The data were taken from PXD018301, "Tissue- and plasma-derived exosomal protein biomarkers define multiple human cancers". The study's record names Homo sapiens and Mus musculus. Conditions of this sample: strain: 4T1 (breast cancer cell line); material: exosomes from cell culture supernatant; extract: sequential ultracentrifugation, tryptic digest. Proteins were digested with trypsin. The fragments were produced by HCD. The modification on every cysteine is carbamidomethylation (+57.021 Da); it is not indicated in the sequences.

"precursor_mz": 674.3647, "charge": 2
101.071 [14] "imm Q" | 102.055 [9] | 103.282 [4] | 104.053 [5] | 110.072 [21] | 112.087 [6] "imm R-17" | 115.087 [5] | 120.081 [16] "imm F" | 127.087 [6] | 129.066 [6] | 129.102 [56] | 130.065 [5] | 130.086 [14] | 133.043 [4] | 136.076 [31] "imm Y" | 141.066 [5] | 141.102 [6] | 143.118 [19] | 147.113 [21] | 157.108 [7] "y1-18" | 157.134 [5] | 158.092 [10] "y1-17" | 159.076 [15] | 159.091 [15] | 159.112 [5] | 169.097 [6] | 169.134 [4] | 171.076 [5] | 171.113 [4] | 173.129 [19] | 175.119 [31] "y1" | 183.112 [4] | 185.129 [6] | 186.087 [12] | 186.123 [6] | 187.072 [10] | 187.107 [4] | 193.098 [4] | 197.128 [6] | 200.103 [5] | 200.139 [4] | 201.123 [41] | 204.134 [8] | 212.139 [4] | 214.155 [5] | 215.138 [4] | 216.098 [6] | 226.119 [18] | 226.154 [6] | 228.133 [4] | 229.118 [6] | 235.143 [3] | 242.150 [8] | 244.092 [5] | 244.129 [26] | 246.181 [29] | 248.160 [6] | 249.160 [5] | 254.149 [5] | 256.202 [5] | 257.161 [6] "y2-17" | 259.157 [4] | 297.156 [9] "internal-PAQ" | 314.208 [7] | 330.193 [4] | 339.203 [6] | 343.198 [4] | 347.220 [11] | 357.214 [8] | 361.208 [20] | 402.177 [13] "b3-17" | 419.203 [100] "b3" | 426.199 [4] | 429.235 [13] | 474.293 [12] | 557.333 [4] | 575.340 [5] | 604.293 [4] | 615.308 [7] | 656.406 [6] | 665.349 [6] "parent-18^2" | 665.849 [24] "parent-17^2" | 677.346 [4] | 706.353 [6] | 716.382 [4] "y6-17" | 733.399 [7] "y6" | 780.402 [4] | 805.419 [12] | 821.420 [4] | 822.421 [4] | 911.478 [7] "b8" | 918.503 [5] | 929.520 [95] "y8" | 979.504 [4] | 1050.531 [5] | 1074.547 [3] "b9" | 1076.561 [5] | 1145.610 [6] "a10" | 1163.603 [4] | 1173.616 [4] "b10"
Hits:
#1 RFDPVPAQYVR	almost certain, 98%
Matched intensity: 36% | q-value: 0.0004 | From protein: Neuropilin-2 (Nrp2, O35375) | Protein positions: 562-572 | Protein's organism: Mus musculus | Measured neutral mass: 1346.715 Da | Stretches of unproven order: R1-D3, P4-V5, P6-Q8